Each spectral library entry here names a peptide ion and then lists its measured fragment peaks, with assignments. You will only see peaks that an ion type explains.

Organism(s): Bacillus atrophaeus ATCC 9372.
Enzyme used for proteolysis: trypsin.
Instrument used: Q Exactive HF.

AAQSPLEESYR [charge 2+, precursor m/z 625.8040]
> (101.071, 523) (imm. Q)
> (115.087, 115) (a2+)
> (143.081, 233) (b2+)
> (175.118, 102) (y1+)
> (271.138, 176) (b3+)
> (340.161, 75) (b4-H2O+)
> (358.171, 125) (b4+)
> (425.210, 90) (y3+)
> (447.219, 205) (y7++)
> (545.761, 174) (y9-H2O++)
> (546.254, 76) (y9-NH3++)
> (554.252, 121) (y4+)
> (683.295, 133) (y5+)
> (796.382, 107) (y6+)
> (893.435, 999) (y7+)
> (980.467, 583) (y8+)
> (1108.518, 110) (y9+)
P(correct): 99%

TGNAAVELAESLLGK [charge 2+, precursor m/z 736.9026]
> (129.102, 300) (y1-H2O+)
> (130.086, 97) (y1-NH3+)
> (131.080, 64) (a2+)
> (147.112, 184) (y1+)
> (158.092, 99) (internal NA-CO)
> (159.076, 165) (b2+)
> (172.070, 61) (internal GN)
> (173.128, 67) (internal SL-CO)
> (186.087, 142) (internal NA)
> (201.122, 156) (internal SL)
> (204.133, 285) (y2+)
> (229.118, 71) (internal VE)
> (243.107, 100) (internal GNA)
> (255.107, 64) (b3-H2O+)
> (257.124, 142) (internal NAA)
> (273.118, 628) (b3+)
> (300.191, 84) (y3-NH3+)
> (316.161, 95) (a4+)
> (317.218, 260) (y3+)
> (326.145, 100) (b4-H2O+)
> (344.155, 463) (b4+)
> (397.182, 258) (b5-H2O+)
> (398.162, 378) (b5-NH3+)
> (415.191, 287) (b5+)
> (430.301, 124) (y4+)
> (517.333, 307) (y5+)
> (626.282, 69) (b7-NH3+)
> (646.376, 204) (y6+)
> (717.414, 416) (y7+)
> (830.496, 408) (y8+)
> (941.523, 128) (y9-H2O+)
> (959.538, 969) (y9+)
> (1058.605, 999) (y10+)
> (1129.645, 646) (y11+)
> (1200.669, 217) (y12+)
P(correct): 99%